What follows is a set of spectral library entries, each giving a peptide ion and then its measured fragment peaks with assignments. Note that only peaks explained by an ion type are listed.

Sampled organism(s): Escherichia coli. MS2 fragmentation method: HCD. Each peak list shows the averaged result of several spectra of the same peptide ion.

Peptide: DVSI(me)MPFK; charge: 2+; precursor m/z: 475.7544
'736.405','16' = y6
'522.274','12' = y4
'504.263','2' = y4-H2O
'391.233','45' = y3
'376.169','2' = MPF internal
'373.223','1' = y3-H2O
'346.179','1' = SI(me)M internal
'302.135','1' = b3
'294.181','8' = y2
'284.124','3' = b3-H2O
'245.128','7' = PF internal
'217.134','7' = PF-CO internal
'215.139','8' = SI(me) internal
'215.102','12' = b2
'187.144','8' = SI(me)-CO internal
'187.108','100' = a2
'147.113','13' = y1
'130.086','6' = y1-NH3
'129.102','11' = y1-H2O
'120.081','10' = F immonium
'104.053','4' = M immonium
'88.040','4' = a1
'86.097','17' = L/I immonium
'84.081','10' = K-NH3 immonium
'72.081','24' = V immonium
'70.066','19' = P immonium
ID confidence: secure

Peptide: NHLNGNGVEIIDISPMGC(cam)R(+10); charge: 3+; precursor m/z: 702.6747
'1058.499','18' = y9
'945.414','64' = y8
'830.388','60' = y7
'717.304','83' = y6
'630.271','100' = y5
'533.219','20' = y4
'402.178','17' = y3
'365.193','48' = b3
'348.167','11' = b3-NH3
'347.182','10' = b3-H2O
'345.158','7' = y2
'315.640','11' = y5 2+
'252.109','76' = b2
'235.082','33' = b2-NH3
'185.127','38' = y1
'133.043','7' = C(cam) immonium
'110.071','44' = H immonium
'104.053','11' = M immonium
'102.055','38' = E immonium
ID confidence: secure